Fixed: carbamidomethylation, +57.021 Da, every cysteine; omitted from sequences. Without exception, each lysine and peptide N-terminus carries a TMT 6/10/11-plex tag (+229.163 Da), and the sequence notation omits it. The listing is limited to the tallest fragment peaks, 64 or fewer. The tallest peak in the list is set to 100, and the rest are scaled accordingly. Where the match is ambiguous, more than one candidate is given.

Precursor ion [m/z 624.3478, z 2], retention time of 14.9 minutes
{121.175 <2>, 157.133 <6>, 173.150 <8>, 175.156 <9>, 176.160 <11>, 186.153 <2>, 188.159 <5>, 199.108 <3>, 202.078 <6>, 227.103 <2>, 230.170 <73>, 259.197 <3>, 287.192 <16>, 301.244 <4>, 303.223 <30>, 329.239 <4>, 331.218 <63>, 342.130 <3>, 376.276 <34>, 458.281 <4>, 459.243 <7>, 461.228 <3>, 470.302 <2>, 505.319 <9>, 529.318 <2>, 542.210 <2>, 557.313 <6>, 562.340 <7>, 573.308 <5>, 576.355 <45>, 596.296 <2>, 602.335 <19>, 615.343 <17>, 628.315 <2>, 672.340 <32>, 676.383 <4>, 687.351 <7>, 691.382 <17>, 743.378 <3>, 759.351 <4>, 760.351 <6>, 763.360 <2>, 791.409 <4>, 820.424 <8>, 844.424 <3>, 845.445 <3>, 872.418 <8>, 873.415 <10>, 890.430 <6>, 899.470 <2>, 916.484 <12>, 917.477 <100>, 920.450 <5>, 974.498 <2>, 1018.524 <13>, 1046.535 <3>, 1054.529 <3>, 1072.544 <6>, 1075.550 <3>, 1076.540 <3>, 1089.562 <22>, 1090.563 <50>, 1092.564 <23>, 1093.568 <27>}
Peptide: TPEDAEK (0.99)
Mods: only the fixed ones
Formula: C48[13C]8H92N10[15N]2O19
Monoisotopic mass: 1246.6811 Da
Precursor error: -0.0 ppm
Share of listed intensity explained: 58%
Cleavages seen: 6 of 6
Order not fixed by the main ion series: none
Fragment ions:
{121.175 <2> = n/a, 157.133 <6> = n/a, 173.150 <8> = n/a, 175.156 <9> = n/a, 176.160 <11> = n/a, 186.153 <2> = n/a, 188.159 <5> = n/a, 199.108 <3> = int. PE-CO, 202.078 <6> = n/a, 227.103 <2> = int. PE, 230.170 <73> = intact tag, 259.197 <3> = n/a, 287.192 <16> = n/a, 301.244 <4> = n/a, 303.223 <30> = a1, 329.239 <4> = n/a, 331.218 <63> = b1, 342.130 <3> = int. PED, 376.276 <34> = y1, 458.281 <4> = n/a, 459.243 <7> = y6++, 461.228 <3> = n/a, 470.302 <2> = n/a, 505.319 <9> = y2, 529.318 <2> = a3, 542.210 <2> = int. PEDAE, 557.313 <6> = b3, 562.340 <7> = n/a, 573.308 <5> = n/a, 576.355 <45> = y3, 596.296 <2> = n/a, 602.335 <19> = n/a, 615.343 <17> = parent-H2O++, 628.315 <2> = n/a, 672.340 <32> = b4, 676.383 <4> = n/a, 687.351 <7> = n/a, 691.382 <17> = y4, 743.378 <3> = b5, 759.351 <4> = n/a, 760.351 <6> = n/a, 763.360 <2> = n/a, 791.409 <4> = n/a, 820.424 <8> = y5, 844.424 <3> = a6, 845.445 <3> = n/a, 872.418 <8> = b6, 873.415 <10> = n/a, 890.430 <6> = n/a, 899.470 <2> = y6-H2O, 916.484 <12> = n/a, 917.477 <100> = y6, 920.450 <5> = n/a, 974.498 <2> = n/a, 1018.524 <13> = n/a, 1046.535 <3> = n/a, 1054.529 <3> = n/a, 1072.544 <6> = n/a, 1075.550 <3> = n/a, 1076.540 <3> = n/a, 1089.562 <22> = n/a, 1090.563 <50> = n/a, 1092.564 <23> = n/a, 1093.568 <27> = n/a}

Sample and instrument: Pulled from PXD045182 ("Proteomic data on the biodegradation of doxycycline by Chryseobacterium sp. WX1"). Biological source: Chryseobacterium sp. P567. Conditions of this sample: strain: WX1; material: cells; time: 24 h; medium: doxycycline degradation medium. The digest was prepared with trypsin. How were the spectra acquired? On Orbitrap Exploris 480, using HCD.